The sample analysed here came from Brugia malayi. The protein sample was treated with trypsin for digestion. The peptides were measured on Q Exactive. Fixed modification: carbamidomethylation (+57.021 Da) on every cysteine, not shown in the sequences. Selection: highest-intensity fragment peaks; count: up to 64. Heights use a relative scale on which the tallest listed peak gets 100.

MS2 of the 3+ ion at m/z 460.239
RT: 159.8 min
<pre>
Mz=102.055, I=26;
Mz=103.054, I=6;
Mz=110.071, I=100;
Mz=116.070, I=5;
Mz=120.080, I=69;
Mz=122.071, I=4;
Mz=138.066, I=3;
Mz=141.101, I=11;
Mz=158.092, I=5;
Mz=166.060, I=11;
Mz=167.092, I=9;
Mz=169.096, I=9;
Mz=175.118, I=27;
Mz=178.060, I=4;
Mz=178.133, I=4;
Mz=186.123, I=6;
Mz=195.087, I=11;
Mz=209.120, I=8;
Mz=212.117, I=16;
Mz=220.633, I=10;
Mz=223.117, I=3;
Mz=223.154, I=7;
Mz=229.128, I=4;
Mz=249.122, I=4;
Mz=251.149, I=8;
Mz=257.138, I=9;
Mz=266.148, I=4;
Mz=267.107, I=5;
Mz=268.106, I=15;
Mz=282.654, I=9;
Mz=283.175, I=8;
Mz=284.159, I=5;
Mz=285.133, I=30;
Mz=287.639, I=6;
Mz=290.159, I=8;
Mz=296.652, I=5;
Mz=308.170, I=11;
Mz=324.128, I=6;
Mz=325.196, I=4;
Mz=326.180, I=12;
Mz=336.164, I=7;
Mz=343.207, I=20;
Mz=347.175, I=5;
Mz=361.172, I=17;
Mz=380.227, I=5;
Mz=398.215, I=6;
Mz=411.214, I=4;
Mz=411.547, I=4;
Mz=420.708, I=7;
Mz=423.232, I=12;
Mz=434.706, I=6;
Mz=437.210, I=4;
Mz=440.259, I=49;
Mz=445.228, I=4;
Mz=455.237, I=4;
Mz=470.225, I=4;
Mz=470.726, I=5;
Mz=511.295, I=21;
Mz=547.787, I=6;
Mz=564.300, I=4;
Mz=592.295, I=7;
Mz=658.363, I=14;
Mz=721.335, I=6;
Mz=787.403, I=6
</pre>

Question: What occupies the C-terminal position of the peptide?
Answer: Arginine, symbol R.

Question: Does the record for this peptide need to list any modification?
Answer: None.

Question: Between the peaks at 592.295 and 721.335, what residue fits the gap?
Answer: The residue matching the gap of 129.040 is glutamate (E), residue mass 129.043.

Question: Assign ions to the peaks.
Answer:
- 102.055: Imm-E
- 110.071: Imm-H
- 120.080: Imm-F
- 141.101: int. AP-CO
- 158.092: y_1-NH3
- 167.092: int. GH-CO
- 169.096: int. AP
- 175.118: y_1
- 195.087: int. GH
- 212.117: y_4-NH3^2+
- 220.633: y_4^2+
- 223.154: int. HL-CO
- 229.128: y_2-NH3
- 251.149: int. HL
- 257.138: a_2
- 266.148: int. APP
- 267.107: int. HE
- 285.133: b_2
- 296.652: b_5^2+
- 308.170: int. HLG
- 324.128: int. GHE
- 325.196: y_3-H2O
- 326.180: y_3-NH3
- 343.207: y_3
- 361.172: b_6^2+
- 398.215: b_3
- 411.214: y_11^3+
- 411.547: y_11^3+ iso1
- 423.232: y_4-NH3
- 434.706: b_7^2+
- 437.210: int. LGHE
- 440.259: y_4
- 445.228: int. HLGH
- 455.237: b_4
- 470.225: b_8^2+
- 511.295: y_5
- 547.787: y_10^2+
- 564.300: a_5
- 592.295: b_5
- 658.363: y_6
- 721.335: b_6
- 787.403: y_7

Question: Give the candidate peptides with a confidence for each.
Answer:
* FHLGHEFAPPAR (confidence 0.99)